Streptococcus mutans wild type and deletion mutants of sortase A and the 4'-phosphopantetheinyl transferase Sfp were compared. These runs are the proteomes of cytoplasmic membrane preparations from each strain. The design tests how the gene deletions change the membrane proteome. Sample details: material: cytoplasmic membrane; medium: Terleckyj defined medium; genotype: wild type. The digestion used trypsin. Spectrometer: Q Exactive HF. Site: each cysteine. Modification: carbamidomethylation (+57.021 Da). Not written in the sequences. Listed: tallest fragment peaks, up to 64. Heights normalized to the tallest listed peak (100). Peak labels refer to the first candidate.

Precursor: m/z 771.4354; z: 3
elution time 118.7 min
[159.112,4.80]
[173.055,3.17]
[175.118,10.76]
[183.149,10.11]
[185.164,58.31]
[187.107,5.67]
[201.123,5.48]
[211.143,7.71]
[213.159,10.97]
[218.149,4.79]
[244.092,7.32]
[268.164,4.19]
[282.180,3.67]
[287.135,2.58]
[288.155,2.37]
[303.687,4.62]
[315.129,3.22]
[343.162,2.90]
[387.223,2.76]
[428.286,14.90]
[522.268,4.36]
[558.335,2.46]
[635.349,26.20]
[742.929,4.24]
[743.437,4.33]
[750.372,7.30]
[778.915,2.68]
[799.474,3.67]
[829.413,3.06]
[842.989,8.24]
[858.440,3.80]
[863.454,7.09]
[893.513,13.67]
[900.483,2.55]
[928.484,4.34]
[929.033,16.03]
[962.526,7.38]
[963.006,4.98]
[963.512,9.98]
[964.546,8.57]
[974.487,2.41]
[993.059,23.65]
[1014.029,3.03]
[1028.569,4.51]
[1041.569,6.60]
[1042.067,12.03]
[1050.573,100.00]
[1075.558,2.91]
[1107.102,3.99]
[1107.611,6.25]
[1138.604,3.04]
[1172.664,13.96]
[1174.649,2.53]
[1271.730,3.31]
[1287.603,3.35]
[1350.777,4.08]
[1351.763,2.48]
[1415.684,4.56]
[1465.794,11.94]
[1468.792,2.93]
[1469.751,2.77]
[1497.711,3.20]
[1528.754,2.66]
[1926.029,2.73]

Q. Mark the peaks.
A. 175.118 (y1 +R) | 522.268 (y4 +FAE) | 635.349 (y5 +I) | 750.372 (y6 +D) | 863.454 (y7 +L) | 962.526 (y8 +V) | 1172.664 (y10 +PI) | 1271.730 (y11 +V) | 742.929 (y13++ +GR) | 799.474 (y14++ +L) | 842.989 (y15++ +S) | 893.513 (y16++ +T) | 929.033 (y17++ +A) | 964.546 (y18++ +A) | 993.059 (y19++ +G) | 1050.573 (y20++ +N[Deamidated]) | 1107.102 (y21++ +I) | 213.159 (b2 +VI) | 1041.569 (b11) | 1350.777 (b14 +VPI) | 287.135 (y2-NH3) | 1042.067 (y20-NH3++) | 185.164 (a2) | 173.055 (int(N[Deamidated]G)) | 183.149 (int(PI-CO)) | 201.123 (int(SL)) | 211.143 (int(PI)) | 244.092 (int(N[Deamidated]GA)) | 315.129 (int(N[Deamidated]GAA)) | 743.437 (y13++ isotope) | 1107.611 (y21++ isotope)

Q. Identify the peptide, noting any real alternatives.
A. VIN[Deamidated]GAATSLGRVPIVLDIFAER
Assignment confidence: 99%